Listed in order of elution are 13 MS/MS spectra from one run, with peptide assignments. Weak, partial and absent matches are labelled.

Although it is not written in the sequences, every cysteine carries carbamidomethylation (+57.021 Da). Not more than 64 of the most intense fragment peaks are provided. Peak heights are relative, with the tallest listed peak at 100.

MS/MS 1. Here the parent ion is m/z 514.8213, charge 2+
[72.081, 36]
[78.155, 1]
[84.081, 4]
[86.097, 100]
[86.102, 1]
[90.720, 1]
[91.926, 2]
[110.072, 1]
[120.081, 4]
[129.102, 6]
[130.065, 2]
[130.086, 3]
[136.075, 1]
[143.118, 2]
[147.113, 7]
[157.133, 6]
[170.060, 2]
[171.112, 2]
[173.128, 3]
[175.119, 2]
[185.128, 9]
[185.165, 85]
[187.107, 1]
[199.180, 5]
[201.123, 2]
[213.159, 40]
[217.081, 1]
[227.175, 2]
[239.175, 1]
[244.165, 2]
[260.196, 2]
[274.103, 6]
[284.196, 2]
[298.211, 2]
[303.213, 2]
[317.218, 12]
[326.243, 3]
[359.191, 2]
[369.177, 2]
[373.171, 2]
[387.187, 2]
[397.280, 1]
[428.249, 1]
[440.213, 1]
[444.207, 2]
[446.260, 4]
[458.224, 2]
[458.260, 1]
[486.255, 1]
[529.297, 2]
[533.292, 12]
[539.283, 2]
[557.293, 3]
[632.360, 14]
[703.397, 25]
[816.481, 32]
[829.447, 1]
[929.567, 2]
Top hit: VIIVTENIK, 65%
Matched peaks: 86.097 = imm(L/I), 185.165 = a2, 213.159 = b2, 72.081 = imm(V), 816.481 = y7, 703.397 = y6, 147.113 = y1, 129.102 = y1-H2O, 199.180 = int. II-CO, 84.081 = imm(K-NH3), 326.243 = b3, 173.128 = int. VT-CO, 130.086 = y1-NH3, 227.175 = int. II, 444.207 = int. VTEN, 260.196 = y2, 929.567 = y8, 458.224 = int. TENI, 201.123 = int. VT, 486.255 = y4-NH3

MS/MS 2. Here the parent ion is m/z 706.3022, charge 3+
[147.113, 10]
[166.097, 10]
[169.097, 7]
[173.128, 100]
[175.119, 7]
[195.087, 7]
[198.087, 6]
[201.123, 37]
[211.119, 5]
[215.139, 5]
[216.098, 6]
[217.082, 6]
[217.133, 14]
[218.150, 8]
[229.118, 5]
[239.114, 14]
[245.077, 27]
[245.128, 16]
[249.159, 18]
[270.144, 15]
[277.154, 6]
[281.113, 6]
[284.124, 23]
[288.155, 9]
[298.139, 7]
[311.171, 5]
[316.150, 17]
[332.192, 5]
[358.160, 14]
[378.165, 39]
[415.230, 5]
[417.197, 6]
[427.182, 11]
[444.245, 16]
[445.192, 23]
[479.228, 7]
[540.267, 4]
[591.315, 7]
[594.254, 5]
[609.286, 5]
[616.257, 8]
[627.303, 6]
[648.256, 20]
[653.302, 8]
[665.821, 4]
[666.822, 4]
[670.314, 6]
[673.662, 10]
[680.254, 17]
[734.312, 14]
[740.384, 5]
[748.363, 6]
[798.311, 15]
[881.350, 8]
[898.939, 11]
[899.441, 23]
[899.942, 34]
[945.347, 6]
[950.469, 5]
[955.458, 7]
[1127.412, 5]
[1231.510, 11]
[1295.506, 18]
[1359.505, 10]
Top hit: unassigned

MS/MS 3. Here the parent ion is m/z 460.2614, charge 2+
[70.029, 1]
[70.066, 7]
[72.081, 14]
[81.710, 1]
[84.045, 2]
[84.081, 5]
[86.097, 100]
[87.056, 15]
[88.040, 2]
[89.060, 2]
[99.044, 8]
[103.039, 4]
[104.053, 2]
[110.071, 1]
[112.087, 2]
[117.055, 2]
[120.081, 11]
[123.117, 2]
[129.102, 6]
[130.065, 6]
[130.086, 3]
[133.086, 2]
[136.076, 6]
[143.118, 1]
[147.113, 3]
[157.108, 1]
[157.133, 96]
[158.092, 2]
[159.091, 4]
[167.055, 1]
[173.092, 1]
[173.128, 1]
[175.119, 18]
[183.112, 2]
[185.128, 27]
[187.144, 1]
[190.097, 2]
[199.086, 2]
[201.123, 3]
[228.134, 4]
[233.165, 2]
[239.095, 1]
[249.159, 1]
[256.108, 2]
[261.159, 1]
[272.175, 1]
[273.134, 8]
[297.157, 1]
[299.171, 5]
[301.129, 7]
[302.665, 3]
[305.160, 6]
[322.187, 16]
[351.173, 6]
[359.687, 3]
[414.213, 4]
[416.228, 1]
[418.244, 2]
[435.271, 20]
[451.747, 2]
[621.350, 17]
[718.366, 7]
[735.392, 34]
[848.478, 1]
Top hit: no peptide assigned

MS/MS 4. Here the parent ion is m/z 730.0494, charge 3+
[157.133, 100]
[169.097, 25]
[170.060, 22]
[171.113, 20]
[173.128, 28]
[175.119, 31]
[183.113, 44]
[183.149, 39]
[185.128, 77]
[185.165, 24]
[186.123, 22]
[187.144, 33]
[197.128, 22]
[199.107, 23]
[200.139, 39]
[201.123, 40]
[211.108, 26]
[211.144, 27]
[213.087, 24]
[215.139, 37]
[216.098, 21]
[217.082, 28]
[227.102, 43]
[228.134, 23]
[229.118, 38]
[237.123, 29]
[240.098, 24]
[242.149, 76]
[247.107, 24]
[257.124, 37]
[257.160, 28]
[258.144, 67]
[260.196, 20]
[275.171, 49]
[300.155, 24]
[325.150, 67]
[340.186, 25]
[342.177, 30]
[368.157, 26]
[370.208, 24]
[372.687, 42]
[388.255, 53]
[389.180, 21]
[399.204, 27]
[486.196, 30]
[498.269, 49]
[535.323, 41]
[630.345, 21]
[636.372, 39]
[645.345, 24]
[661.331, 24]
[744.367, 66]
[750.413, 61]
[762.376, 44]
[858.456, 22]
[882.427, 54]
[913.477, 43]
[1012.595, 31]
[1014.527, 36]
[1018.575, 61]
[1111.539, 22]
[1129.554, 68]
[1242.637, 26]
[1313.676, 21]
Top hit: unidentified

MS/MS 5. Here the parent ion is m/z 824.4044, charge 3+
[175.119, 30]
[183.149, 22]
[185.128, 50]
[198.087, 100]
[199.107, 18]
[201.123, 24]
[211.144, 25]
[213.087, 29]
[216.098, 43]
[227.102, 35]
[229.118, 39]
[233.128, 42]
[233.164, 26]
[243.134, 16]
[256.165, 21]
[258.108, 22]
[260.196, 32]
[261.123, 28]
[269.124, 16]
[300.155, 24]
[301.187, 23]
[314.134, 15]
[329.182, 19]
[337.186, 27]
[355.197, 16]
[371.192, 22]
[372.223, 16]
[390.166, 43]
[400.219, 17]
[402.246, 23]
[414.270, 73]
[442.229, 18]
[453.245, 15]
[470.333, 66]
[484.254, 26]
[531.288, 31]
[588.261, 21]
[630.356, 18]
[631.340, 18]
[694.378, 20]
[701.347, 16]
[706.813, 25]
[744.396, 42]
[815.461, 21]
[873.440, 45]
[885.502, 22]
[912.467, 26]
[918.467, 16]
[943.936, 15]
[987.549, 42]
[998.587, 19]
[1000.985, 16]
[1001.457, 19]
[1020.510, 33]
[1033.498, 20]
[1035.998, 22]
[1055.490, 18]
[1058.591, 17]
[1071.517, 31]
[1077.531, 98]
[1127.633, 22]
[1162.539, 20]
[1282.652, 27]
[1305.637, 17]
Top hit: unassigned
Some peaks fit a peptide that may have been co-isolated: VKPELTDELAADLGFENVENLR [z=3] - 175.119 = y1, 402.246 = y3, 531.288 = y4, 630.356 = y5, 744.396 = y6, 873.440 = y7, 912.467 = b8, 1020.510 = y8, 1077.531 = y9, 1282.652 = b12, 1305.637 = y11

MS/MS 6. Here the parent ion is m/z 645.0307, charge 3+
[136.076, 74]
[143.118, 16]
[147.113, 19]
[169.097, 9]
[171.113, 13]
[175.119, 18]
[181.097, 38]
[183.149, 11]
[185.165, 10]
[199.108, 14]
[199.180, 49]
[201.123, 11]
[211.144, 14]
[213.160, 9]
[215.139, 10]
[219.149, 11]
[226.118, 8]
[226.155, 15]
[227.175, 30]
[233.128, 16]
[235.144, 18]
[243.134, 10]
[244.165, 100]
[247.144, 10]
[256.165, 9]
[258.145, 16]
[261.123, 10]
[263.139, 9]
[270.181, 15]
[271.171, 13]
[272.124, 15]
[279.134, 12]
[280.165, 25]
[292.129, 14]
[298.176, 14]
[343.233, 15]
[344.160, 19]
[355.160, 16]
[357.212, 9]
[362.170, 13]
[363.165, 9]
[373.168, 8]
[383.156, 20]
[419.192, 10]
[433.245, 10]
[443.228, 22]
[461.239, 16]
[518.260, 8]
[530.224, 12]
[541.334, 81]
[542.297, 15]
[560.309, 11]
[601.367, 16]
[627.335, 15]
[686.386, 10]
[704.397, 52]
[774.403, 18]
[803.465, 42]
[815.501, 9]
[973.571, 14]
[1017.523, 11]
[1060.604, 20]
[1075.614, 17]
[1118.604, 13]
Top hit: YQAPIIATPYTIALIER, 85%
Mods: none
Molecular formula: C91H145N21O25
Protein match: Ribonuclease J (rnj, A0A842YNI3)
Matched peaks: 136.076 = imm(Y), 175.119 = y1, 1075.614 = y9, 601.367 = y5, 292.129 = b2, 686.386 = b6, 363.165 = b3, 815.501 = y7

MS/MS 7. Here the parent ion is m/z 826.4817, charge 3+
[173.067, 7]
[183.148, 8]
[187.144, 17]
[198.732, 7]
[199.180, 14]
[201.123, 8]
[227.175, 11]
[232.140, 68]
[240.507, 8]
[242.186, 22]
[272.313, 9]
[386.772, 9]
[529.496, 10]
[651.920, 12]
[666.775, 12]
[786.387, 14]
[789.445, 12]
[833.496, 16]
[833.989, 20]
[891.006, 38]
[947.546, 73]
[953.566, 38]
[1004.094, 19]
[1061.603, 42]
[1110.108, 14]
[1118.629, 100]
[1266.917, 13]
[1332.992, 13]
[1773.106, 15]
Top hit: none found

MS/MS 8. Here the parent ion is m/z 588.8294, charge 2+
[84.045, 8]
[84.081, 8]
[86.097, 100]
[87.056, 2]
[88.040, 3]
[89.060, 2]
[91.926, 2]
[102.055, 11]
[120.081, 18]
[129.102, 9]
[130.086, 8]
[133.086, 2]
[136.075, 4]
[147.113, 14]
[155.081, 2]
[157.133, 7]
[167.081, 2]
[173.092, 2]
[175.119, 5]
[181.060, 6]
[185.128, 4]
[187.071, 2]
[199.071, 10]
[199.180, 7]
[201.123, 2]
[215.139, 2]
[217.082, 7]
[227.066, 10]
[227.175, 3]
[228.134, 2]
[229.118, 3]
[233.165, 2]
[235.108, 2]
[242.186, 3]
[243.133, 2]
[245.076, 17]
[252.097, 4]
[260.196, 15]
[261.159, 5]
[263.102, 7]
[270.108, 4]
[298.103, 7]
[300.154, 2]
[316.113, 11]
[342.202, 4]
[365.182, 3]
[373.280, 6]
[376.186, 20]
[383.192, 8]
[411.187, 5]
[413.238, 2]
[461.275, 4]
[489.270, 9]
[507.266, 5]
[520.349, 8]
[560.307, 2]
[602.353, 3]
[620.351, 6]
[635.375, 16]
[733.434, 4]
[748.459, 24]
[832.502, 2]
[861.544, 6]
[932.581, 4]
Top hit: none found

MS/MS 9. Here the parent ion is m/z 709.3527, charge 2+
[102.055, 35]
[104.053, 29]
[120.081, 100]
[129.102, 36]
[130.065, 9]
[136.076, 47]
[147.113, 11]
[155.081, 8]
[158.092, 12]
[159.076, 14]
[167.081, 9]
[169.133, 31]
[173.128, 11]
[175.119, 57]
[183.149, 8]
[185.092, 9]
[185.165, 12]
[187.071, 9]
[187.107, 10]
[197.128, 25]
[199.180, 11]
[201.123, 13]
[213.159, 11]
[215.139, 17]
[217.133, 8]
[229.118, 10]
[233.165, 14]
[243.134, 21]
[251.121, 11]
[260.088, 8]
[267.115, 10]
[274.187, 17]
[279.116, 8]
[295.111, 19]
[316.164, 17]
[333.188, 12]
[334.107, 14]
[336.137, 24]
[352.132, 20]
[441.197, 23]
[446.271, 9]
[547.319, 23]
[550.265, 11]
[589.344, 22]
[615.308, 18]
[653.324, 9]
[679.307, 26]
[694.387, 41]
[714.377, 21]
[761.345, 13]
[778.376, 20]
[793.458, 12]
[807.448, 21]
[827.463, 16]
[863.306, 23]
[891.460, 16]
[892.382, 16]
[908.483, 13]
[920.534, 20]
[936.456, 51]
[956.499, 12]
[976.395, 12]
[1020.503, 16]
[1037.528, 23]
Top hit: no peptide assigned

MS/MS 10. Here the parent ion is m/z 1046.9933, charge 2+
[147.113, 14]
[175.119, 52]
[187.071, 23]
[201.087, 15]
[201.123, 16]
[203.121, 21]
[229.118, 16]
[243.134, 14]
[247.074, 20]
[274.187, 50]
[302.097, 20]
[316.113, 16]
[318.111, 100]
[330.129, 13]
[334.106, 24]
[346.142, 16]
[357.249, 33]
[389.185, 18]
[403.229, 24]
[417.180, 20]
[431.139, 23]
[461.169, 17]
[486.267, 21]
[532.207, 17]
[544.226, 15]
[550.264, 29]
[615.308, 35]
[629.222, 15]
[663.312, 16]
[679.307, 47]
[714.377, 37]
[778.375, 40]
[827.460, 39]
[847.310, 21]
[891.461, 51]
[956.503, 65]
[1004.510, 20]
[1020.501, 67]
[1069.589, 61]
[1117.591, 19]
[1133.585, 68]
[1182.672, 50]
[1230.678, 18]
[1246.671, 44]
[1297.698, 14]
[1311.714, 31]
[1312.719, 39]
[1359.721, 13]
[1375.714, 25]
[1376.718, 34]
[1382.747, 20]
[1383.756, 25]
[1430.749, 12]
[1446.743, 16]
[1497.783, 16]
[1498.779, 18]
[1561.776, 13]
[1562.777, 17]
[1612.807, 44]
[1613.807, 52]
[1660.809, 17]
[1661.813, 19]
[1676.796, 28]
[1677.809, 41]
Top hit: not identified

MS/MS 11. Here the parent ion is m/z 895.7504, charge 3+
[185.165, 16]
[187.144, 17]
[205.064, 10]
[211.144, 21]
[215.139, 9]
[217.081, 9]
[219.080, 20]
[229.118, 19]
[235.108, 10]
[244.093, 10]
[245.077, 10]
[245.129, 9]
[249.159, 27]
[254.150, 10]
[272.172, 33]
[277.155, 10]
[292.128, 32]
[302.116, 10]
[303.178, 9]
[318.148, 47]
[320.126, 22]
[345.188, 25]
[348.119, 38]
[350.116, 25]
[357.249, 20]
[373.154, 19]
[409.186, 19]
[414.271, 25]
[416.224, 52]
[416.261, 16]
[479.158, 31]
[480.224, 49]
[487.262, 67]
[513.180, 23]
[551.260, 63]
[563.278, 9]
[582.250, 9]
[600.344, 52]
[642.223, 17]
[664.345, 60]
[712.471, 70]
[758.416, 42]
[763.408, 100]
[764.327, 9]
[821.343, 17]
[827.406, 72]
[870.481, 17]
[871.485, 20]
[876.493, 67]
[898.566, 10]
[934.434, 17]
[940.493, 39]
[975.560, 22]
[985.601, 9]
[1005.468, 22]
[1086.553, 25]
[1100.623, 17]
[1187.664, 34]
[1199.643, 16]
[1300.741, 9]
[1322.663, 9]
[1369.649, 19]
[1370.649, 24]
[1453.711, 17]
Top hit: not identified

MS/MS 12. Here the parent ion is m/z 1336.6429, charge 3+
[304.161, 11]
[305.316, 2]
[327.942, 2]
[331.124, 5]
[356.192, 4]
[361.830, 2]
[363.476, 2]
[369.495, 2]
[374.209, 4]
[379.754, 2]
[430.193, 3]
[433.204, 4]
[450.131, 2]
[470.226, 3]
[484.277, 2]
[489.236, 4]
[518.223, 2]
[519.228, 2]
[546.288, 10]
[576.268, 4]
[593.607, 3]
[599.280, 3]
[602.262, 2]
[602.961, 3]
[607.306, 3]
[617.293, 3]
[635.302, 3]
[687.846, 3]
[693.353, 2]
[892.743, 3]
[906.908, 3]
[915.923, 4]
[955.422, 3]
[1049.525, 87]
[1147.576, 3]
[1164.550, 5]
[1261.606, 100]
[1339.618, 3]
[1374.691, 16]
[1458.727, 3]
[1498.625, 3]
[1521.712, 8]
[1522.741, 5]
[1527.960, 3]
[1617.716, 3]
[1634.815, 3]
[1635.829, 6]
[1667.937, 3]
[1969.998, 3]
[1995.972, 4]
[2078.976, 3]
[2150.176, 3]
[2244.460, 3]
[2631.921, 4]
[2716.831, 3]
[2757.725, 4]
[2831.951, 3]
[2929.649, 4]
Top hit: no peptide assigned

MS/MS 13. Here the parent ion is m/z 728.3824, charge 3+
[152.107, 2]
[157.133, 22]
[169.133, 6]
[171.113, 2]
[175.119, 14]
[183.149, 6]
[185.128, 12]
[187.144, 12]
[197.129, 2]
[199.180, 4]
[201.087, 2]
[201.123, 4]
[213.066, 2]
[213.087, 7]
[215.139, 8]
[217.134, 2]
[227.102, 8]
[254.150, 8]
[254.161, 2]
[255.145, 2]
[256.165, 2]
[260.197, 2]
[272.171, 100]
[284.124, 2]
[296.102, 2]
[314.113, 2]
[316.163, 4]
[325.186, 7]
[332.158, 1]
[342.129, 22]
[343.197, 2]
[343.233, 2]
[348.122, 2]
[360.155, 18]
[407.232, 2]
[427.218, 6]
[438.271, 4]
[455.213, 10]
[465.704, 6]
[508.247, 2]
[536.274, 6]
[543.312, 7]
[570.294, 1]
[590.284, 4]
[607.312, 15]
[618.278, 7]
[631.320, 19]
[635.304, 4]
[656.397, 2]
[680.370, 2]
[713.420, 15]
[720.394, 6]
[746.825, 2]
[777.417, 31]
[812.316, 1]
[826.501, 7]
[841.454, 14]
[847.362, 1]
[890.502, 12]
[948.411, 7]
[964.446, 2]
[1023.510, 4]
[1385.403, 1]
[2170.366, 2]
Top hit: no reliable match

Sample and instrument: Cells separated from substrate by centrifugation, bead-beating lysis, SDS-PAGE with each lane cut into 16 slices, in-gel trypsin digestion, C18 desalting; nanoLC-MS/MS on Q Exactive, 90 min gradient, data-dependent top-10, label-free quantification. Sample details: organism: SEM1b microbial consortium (Ruminiclostridium thermocellum, Coprothermobacter proteolyticus, Methanothermobacter thermautotrophicus and others); material: cells from culture; medium: spruce cellulose medium; time: 13 h. The proteins had been digested by trypsin. For these measurements the instrument was Q Exactive and fragmentation was done by HCD.